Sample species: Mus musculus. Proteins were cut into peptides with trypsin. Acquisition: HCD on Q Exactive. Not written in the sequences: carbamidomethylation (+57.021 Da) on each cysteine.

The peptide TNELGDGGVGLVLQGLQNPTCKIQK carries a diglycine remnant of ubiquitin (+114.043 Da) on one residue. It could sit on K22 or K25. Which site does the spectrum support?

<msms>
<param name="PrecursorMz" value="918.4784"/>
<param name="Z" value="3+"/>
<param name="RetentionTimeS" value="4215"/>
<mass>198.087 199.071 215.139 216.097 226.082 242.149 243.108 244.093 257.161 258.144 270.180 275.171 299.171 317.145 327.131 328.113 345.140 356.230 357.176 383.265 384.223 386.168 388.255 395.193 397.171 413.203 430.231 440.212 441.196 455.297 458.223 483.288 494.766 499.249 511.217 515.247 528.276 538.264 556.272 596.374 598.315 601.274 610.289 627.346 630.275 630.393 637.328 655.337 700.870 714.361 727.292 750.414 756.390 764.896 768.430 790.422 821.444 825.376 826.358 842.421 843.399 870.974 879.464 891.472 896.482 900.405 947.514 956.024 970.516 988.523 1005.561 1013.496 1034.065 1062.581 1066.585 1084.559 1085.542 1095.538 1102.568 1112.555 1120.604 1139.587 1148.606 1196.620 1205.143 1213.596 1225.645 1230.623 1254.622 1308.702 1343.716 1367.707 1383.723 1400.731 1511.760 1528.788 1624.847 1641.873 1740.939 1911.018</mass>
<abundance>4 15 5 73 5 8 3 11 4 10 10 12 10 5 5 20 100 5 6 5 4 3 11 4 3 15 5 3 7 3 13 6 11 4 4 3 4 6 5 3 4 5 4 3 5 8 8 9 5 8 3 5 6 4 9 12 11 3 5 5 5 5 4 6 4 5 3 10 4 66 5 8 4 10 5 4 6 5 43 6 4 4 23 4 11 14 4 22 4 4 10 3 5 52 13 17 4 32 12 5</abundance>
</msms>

Site = K22; peptide = TNELGDGGVGLVLQGLQNPTCK[GG]IQK. A fit to y(2) at 275.171 and y(3) at 388.255 is obtained with K22 and not with K25.

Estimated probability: 0.99
Peaks accounted for:
ion	m/z
b(2)-H2O	198.087
b(2)-NH3	199.071
b(2)	216.097
internal NE-H2O	226.082
internal LQ	242.149
internal QN	243.108
internal NE	244.093
y(2)-H2O	257.161
y(2)-NH3	258.144
internal VGL	270.180
y(2)	275.171
internal LQG	299.171
a(3)	317.145
b(3)-H2O	327.131
b(3)-NH3	328.113
b(3)	345.140
internal K[GG]I	356.230
internal NEL	357.176
internal GLVL	383.265
y(3)	388.255
a(4)	430.231
b(4)-H2O	440.212
b(4)-NH3	441.196
b(4)	458.223
y(7)++	494.766
b(5)	515.247
internal PTCK[GG]	601.274
b(6)	630.275
y(4)	630.393
y(11)++	700.870
internal PTCK[GG]I	714.361
b(8)-NH3	727.292
y(12)-NH3++	756.390
y(12)++	764.896
y(5)	790.422
y(13)++	821.444
b(9)-H2O	825.376
b(9)-NH3	826.358
internal PTCK[GG]IQ	842.421
y(14)++	870.974
y(6)	891.472
b(10)	900.405
y(16)-NH3++	947.514
y(16)++	956.024
y(7)-H2O	970.516
y(7)	988.523
y(17)++	1005.561
b(11)	1013.496
y(18)++	1034.065
y(19)++	1062.581
y(8)-H2O	1084.559
y(8)-NH3	1085.542
b(12)-NH3	1095.538
y(8)	1102.568
b(12)	1112.555
y(21)++	1148.606
y(22)++	1205.143
y(9)-NH3	1213.596
b(13)	1225.645
y(9)	1230.623
y(10)	1343.716
y(11)	1400.731
y(12)-NH3	1511.760
y(12)	1528.788
y(13)-NH3	1624.847
y(13)	1641.873
y(14)	1740.939